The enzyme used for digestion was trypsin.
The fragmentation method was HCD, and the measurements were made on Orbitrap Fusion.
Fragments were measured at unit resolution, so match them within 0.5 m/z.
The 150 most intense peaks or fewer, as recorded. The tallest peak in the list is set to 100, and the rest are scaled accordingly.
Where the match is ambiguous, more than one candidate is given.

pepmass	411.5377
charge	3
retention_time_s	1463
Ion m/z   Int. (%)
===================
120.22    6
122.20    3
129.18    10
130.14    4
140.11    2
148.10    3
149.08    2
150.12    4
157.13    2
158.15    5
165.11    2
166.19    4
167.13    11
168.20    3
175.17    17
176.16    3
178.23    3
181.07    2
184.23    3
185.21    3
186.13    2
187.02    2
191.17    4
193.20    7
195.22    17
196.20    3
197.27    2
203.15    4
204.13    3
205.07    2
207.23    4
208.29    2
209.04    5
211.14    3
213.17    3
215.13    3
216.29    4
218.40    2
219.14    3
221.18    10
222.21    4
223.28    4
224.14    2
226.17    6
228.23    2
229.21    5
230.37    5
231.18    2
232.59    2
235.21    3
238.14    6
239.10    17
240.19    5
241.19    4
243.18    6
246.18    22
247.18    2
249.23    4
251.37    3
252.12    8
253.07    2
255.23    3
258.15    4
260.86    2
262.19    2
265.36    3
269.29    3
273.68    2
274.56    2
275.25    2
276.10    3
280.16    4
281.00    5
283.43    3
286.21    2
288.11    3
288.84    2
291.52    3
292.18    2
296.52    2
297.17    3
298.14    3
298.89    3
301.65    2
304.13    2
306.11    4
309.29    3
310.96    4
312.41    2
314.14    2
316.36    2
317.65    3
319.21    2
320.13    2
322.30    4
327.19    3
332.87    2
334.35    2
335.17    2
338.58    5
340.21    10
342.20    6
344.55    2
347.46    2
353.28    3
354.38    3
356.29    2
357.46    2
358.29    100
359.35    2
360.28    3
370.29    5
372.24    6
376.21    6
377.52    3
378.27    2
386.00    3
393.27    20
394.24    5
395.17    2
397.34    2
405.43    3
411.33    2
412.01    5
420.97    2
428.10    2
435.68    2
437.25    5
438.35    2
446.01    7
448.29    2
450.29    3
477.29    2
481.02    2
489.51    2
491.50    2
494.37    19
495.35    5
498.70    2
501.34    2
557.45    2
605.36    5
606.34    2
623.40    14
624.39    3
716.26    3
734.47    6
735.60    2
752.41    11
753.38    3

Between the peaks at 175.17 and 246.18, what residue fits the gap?
The gap equals 71.01 and corresponds to alanine (A), which has a residue mass of 71.04.

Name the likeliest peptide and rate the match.
THNKEETFAR [0.99]

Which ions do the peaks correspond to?
175.17 y1; 246.18 y2; 393.27 y3; 494.37 y4; 623.40 y5; 752.41 y6; 239.10 b2; 353.28 b3; 221.18 b2-H2O; 394.24 y3 iso1; 495.35 y4 iso1; 624.39 y5 iso1; 753.38 y6 iso1

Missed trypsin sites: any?
1; cleavage was missed after K4.

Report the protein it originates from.
assimilatory sulfite reductase (ferredoxin) (sir, A0ABT6EXI2, Candidatus Synechococcus), residues 276 to 285 (shared; other genes: 1).